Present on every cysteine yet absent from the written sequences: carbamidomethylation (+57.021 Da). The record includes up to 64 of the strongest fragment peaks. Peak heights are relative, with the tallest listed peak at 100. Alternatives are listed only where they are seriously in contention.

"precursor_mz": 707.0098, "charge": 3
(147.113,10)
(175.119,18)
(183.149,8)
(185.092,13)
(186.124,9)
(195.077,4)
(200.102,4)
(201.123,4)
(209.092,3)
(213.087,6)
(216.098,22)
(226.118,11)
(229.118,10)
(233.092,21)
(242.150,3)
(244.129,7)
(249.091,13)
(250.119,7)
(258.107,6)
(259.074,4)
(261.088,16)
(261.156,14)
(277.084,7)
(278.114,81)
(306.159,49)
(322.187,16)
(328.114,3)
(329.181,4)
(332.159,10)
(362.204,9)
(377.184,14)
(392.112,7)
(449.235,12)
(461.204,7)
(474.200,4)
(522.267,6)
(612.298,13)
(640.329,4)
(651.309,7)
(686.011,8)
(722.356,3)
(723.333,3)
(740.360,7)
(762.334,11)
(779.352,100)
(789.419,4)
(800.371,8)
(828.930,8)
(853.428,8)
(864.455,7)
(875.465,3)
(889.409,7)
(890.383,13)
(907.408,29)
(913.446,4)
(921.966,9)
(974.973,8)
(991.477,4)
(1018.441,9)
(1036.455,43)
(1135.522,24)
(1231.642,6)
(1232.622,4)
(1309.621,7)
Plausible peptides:
1. M(+15.99)EDASQYRGVLLQYSTNK 0.99
Formula: C90H143N25O32S
Monoisotopic mass: 2118.0052 Da
Mass error: +1.1 ppm
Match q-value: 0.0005
Order taken from the database: M1-E2, S5-L11
Ion assignments:
y1	147.113
y2	261.156
y3	362.204
y4	449.235
y5	612.298
y6	740.360
y7	853.428
y14++	828.930
y15++	864.455
y16++	921.966
b2	277.084
b3	392.112
y2-NH3	244.129
y6-H2O	722.356
y6-NH3	723.333
y16-NH3++	913.446
b2-CH4SO	213.087
b2-H2O	259.074
b3-CH4SO	328.114
a2	249.091

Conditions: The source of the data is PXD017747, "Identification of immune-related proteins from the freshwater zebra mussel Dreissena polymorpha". The specimen is from Dreissena polymorpha. The peptides come from proteins digested with trypsin. MS instrument: Q Exactive HF.